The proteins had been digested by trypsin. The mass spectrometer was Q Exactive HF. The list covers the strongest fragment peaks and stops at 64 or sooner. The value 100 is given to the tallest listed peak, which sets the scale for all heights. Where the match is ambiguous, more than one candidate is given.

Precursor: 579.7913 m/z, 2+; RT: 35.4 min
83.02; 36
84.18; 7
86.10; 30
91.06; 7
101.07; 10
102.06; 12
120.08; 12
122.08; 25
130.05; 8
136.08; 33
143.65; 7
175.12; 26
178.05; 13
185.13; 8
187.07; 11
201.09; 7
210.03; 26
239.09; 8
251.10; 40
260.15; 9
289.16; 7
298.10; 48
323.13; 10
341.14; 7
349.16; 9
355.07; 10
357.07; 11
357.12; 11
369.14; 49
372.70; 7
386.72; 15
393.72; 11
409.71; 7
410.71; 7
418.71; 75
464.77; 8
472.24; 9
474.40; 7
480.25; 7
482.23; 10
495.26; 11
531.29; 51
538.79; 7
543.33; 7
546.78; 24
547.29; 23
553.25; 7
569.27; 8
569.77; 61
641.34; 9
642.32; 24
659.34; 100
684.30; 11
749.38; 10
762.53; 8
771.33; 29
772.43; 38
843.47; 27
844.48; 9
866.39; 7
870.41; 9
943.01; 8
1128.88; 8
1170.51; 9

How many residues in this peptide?
Residues: 10.

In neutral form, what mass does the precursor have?
Evaluating 2 × (m/z − 1.00728) gives 1157.568 Da.

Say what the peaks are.
imm L/I (86.10), imm Q (101.07), a1 (102.06), y1 (175.12), b2 (187.07), y2 (289.16), b3-H2O (298.10), b4-H2O (369.14), y6(2+) (386.72), b5-H2O (482.23), y4 (531.29), y5-H2O (641.34), y5-NH3 (642.32), y5 (659.34), y6 (772.43), y7 (843.47), b8 (870.41)

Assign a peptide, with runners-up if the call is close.
1. EGEALQELNR (prob. 0.99)